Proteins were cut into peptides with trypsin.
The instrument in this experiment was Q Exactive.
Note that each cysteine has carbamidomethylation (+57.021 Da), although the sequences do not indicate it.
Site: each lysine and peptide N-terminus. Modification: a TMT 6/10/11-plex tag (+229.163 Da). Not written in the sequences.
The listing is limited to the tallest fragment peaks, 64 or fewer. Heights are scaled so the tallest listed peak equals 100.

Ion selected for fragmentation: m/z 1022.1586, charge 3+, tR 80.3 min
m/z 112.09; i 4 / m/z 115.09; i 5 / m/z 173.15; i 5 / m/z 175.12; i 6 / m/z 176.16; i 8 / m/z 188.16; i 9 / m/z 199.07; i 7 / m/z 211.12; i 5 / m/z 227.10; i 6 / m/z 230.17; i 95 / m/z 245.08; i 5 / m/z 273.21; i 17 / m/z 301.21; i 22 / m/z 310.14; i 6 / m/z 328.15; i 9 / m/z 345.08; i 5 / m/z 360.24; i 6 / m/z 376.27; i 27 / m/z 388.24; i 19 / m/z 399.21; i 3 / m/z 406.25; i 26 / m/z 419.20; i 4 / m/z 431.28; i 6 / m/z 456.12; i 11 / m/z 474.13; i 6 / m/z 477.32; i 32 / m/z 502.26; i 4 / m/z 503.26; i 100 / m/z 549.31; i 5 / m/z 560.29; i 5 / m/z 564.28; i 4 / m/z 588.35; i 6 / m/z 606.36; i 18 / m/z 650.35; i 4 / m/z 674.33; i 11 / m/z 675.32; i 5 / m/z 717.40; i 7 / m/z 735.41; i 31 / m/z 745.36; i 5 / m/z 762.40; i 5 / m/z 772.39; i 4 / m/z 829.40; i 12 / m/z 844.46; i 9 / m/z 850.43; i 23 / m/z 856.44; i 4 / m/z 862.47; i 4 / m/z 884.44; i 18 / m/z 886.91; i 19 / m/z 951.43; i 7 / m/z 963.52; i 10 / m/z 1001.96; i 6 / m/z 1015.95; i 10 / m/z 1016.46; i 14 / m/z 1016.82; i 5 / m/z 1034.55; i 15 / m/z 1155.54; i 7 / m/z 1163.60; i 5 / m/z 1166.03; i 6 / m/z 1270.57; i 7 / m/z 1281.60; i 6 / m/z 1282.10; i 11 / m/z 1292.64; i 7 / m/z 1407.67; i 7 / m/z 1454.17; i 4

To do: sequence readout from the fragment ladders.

The precursor's neutral mass is 3063.454 Da, given m/z 1022.1586 and charge 3+.

y-ion series, C-terminus onward, starting at 19.018 (water plus a proton):
y1 376.27: +357.25 = K(+229.16)
y2 477.32: +101.05 = T
y3 606.36: +129.04 = E
y4 735.41: +129.05 = E
y5 850.43: +115.02 = D
y6 963.52: +113.09 = L/I
y7 1034.55: +71.03 = A
y8 1163.60: +129.05 = E
y9 1292.64: +129.04 = E
y10 1407.67: +115.03 = D
Subtracting the last y ion from MH+: 1656.79 = residues left unassigned

Starting from a proton (1.007), the b series reads from the N-terminus:
b1 301.21: +300.20 = A with the terminal +229.16
b2 388.24: +87.03 = S
b3 503.26: +115.02 = possibly D
b4 560.29: +57.03 = G
b5 674.33: +114.04 = N
b6 745.36: +71.03 = A

Across the two ladders, b 745.36 to the complement of y 1407.67: 912.44 = residues left unassigned

Together the steps give AS[115.02]GNA[912.44]DEEALDEETK, with each open stretch written as its mass. Mass does not tell L from I, so L stands for either.

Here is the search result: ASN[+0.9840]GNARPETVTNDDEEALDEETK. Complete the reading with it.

N[+0.9840] accounts for the 115.02 gap (calc. 115.027).
RPETVTND accounts for the 912.44 gap (calc. 912.430).
The peptide's calculated mass is 3063.452 Da.

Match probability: 99%
Peak labels: b3 503.26 | tag ion 230.17 | y2 477.32 | y4 735.41 | y1 376.27 | y5 850.43 | b1 301.21 | b15(2+) 886.91 | b2 388.24 | y3 606.36 | b7-17 884.44 | a1 273.21 | y7 1034.55 | b17(2+) M+1 1016.46 | b14(2+) 829.40 | b5 674.33 | y21(2+) M+1 1282.10 | y6 963.52 | b17(2+) 1015.95 | int(PET) 328.15 | y9 1292.64 | b16(2+) 951.43 | y4-18 717.40 | y10 1407.67 | int(PET-18) 310.14 | a2 360.24 | y21(2+) 1281.60 | int(PE) 227.10 | y3-18 588.35 | b6 745.36 | int(DE) 245.08 | b4 560.29 | y8 1163.60 | imm(R-17) 112.09 | b9(2+) 564.28 | int(GNAR) 399.21